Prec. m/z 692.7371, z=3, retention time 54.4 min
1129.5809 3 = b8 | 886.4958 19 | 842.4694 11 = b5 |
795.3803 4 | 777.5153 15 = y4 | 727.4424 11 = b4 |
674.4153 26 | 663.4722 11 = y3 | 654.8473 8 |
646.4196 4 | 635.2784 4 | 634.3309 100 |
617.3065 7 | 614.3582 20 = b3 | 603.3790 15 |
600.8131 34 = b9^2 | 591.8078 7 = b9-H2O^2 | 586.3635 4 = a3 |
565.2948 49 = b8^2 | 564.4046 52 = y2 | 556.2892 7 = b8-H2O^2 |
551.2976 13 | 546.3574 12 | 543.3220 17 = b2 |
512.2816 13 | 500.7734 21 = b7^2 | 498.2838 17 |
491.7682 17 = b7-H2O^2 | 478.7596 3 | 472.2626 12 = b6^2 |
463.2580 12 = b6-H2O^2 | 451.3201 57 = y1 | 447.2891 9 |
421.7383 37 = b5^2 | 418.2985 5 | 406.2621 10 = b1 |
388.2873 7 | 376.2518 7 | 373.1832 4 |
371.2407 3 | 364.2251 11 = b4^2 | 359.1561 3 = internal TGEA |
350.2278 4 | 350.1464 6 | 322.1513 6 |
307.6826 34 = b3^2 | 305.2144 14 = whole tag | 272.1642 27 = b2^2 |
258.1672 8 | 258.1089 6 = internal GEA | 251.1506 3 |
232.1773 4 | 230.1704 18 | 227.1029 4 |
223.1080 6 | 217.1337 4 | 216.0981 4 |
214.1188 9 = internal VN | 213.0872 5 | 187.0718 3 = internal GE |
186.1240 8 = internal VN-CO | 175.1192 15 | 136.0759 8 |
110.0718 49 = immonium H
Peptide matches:
1. [TMTpro]-THALDTGEAVNVLK[TMTpro] (confidence 99%)
Modifications: a TMTpro tag on the N-terminus and a TMTpro tag on K14
Theoretical neutral mass: 2075.1872 Da
Explained intensity: 60%
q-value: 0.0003
Measured neutral mass: 2075.189 Da
Residues whose order the peaks leave open: none

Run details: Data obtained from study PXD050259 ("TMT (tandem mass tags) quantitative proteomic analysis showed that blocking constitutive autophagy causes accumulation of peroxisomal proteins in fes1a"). Sample origin: Arabidopsis thaliana. The sample: material: seedlings; medium: MS solid medium. The digesting enzyme was trypsin. Instrument = Q Exactive HF; fragmentation = HCD.